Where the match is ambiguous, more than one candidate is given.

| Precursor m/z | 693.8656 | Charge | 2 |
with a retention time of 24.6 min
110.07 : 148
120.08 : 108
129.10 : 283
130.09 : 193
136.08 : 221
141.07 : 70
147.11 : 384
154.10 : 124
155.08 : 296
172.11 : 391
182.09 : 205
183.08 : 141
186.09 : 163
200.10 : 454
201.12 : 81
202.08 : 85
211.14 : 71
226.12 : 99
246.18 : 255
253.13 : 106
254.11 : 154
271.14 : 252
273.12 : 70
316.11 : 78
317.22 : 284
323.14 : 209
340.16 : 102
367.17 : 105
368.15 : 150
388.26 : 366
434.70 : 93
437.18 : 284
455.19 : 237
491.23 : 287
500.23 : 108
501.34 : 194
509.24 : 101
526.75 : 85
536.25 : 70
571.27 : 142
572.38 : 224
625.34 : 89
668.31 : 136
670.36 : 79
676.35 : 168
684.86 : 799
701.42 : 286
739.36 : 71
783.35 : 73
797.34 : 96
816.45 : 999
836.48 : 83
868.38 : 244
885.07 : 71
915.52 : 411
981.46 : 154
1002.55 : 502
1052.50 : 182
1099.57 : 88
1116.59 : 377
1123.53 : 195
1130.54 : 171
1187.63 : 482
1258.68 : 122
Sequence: QAANSVDEALAAVK
ID confidence: 99%
Modifications: none
Monoisotopic mass: 1385.7151 Da
Mass error: +1.1 ppm
Intensity explained: 74%
Organism: Saccharomyces cerevisiae
Assigned peaks: 147.11 y1, 246.18 y2, 317.22 y3, 388.26 y4, 501.34 y5, 572.38 y6, 701.42 y7, 816.45 y8, 915.52 y9, 1002.55 y10, 1116.59 y11, 1187.63 y12, 1258.68 y13, 200.10 b2, 271.14 b3, 129.10 y1-H2O, 130.09 y1-NH3, 1099.57 y11-NH3, 182.09 b2-H2O, 183.08 b2-NH3, 253.13 b3-H2O, 254.11 b3-NH3, 367.17 b4-H2O, 368.15 b4-NH3, 455.19 b5-NH3, 668.31 b7-H2O, 797.34 b8-H2O, 868.38 b9-H2O, 981.46 b10-H2O, 1052.50 b11-H2O, 1123.53 b12-H2O, 172.11 a2, 684.86 p-H2O(2+), 186.09 internal AN, 202.08 internal NS, 273.12 internal ANS, 316.11 internal DEA

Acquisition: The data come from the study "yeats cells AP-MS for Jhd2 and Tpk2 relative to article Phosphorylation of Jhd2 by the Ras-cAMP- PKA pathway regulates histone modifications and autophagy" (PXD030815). Source species: Saccharomyces cerevisiae. Sample details: material: affinity-purified protein complexes from cell lysate; medium: YPD rich medium; time: grown to OD600 1.0; extract: anti-FLAG or IgG bead affinity purification, on-bead trypsin digest. The sample was digested using trypsin. Instrument: Q Exactive HF; fragmentation: HCD.